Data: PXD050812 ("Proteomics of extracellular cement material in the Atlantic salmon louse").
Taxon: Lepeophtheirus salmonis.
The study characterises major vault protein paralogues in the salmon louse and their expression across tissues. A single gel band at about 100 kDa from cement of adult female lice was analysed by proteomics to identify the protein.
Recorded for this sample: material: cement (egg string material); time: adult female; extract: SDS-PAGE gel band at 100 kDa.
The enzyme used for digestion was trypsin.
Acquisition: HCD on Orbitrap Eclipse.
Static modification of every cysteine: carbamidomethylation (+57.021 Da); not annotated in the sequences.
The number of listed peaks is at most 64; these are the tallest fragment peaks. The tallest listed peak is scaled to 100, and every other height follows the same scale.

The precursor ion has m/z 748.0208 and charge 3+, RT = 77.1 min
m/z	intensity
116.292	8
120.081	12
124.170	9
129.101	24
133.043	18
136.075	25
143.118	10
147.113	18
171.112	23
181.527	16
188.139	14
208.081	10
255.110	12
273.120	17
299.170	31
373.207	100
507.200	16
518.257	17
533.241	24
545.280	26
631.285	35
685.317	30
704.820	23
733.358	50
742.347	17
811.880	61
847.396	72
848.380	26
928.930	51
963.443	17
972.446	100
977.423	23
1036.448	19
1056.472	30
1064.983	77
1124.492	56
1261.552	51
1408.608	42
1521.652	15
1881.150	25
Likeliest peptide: LGQSYATLFHFEDSLCPEK
ID confidence: very strong
Not ruled out: none found
Molecular formula: C101H148N24O32S | Calculated monoisotopic mass: 2241.0412 Da | Error: -0.3 ppm | Intensity explained: 83% | Backbone bonds with an ion: 15 of 18 | Order not shown by the fragments: T7-L8, S14-L15, P17-E18
Interpreted peaks:
116.292	8	n/a
120.081	12	F immonium
124.170	9	n/a
129.101	24	y1-H2O+
133.043	18	C(cam) immonium
136.075	25	Y immonium
143.118	10	a2+
147.113	18	y1+
171.112	23	b2+
181.527	16	n/a
188.139	14	n/a
208.081	10	n/a
255.110	12	internal-GQS-H2O
273.120	17	internal-GQS
299.170	31	b3+
373.207	100	y3+
507.200	16	n/a
518.257	17	n/a
533.241	24	y4+
545.280	26	n/a
631.285	35	y10++
685.317	30	n/a
704.820	23	y11++
733.358	50	y6+
742.347	17	prec-NH3+++
811.880	61	y13++
847.396	72	y14++
848.380	26	y7+
928.930	51	y15++
963.443	17	y16-H2O++
972.446	100	y16++
977.423	23	y8+
1036.448	19	n/a
1056.472	30	y18-NH3++
1064.983	77	y18++
1124.492	56	y9+
1261.552	51	y10+
1408.608	42	y11+
1521.652	15	n/a
1881.150	25	n/a